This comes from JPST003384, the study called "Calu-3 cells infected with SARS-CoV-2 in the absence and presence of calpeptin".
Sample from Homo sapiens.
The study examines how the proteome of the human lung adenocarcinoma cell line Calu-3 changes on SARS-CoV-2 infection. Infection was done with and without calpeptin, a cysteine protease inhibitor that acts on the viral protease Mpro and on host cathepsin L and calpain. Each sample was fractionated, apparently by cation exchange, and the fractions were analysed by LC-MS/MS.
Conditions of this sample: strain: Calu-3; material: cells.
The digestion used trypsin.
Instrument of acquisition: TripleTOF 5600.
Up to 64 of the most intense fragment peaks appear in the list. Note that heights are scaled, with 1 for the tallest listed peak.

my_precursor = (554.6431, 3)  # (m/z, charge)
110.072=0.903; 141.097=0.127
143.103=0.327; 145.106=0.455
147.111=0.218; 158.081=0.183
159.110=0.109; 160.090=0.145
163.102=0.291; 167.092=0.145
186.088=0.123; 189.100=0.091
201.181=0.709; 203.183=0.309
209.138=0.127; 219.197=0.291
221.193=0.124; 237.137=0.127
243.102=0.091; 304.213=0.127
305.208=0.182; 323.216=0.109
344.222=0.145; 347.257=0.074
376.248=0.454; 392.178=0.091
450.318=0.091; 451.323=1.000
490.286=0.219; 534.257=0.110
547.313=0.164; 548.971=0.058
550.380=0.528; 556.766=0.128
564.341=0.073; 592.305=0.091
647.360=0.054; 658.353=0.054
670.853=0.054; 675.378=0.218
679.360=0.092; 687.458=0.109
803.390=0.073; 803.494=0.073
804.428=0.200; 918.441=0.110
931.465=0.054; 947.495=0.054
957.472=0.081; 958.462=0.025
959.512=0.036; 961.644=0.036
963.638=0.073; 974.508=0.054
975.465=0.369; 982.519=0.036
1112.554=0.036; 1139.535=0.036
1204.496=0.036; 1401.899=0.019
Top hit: [iTRAQ8plex]-ANGQENGHVK[iTRAQ8plex], probability 99%
Elemental formula: C56[13C]14H116N22[15N]2O22; Matched intensity: 47%; Neutral mass: 1660.907 Da; Order not shown by the fragments: none
Matched peaks: 451.323 is y1 +K[iTRAQ8plex] | 550.380 is y2 +V | 687.458 is y3 +H | 344.222 is y3++ | 376.248 is b1 +[iTRAQ8plex]-A | 490.286 is b2 +N | 547.313 is b3 +G | 675.378 is b4 +Q | 804.428 is b5 +E | 918.441 is b6 +N | 975.465 is b7 +G | 1112.554 is b8 +H | 556.766 is b8++ | 658.353 is b4-NH3 | 957.472 is b7-H2O | 958.462 is b7-NH3 | 548.971 is precursor-NH3+++ | 186.088 is internal GQ | 110.072 is imm. H